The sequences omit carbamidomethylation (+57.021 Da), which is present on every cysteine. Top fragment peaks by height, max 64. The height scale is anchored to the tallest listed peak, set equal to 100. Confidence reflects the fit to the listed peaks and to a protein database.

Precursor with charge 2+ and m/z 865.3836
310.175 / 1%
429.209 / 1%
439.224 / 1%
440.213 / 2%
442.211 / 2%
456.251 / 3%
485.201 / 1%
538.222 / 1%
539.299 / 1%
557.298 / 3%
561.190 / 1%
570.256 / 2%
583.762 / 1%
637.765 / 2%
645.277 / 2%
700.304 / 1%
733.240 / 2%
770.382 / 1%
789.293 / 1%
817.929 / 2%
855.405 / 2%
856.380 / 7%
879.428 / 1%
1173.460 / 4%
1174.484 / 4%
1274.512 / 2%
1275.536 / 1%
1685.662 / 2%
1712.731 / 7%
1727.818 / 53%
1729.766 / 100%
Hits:
- KNNVTPDMMEEMYK (90%)
Chemical formula: C72H116N18O25S3
Error: +0.3 ppm
Protein: Large ribosomal subunit protein uL18 (Rpl5, P47962)
Protein's organism: Mus musculus
Neutral mass: 1728.753 Da
Order not fixed by the main ion series: K1-V4, P6-E10, Y13-K14
Fragment assignments:
310.175 / 1% y2
429.209 / 1% ?
439.224 / 1% b4-17
440.213 / 2% ?
442.211 / 2% b8-17^2
456.251 / 3% b4
485.201 / 1% ?
538.222 / 1% ?
539.299 / 1% b5-18
557.298 / 3% b5
561.190 / 1% ?
570.256 / 2% y4
583.762 / 1% ?
637.765 / 2% y10^2
645.277 / 2% b11^2
700.304 / 1% ?
733.240 / 2% ?
770.382 / 1% ?
789.293 / 1% ?
817.929 / 2% ?
855.405 / 2% ?
856.380 / 7% parent-18^2
879.428 / 1% ?
1173.460 / 4% y9
1174.484 / 4% ?
1274.512 / 2% y10
1275.536 / 1% ?
1685.662 / 2% ?
1712.731 / 7% ?
1727.818 / 53% ?
1729.766 / 100% ?

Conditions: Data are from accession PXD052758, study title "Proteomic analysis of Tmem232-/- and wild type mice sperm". The biological material was derived from Mus musculus. Experimental condition: material: sperm from caudal epididymis; time: 8 weeks old; multiplexed genotypes: Tmem232 knockout and wild type. Protease: trypsin. Instrument | timsTOF Pro. Charge deconvolution was applied to those fragments whose charge was readable.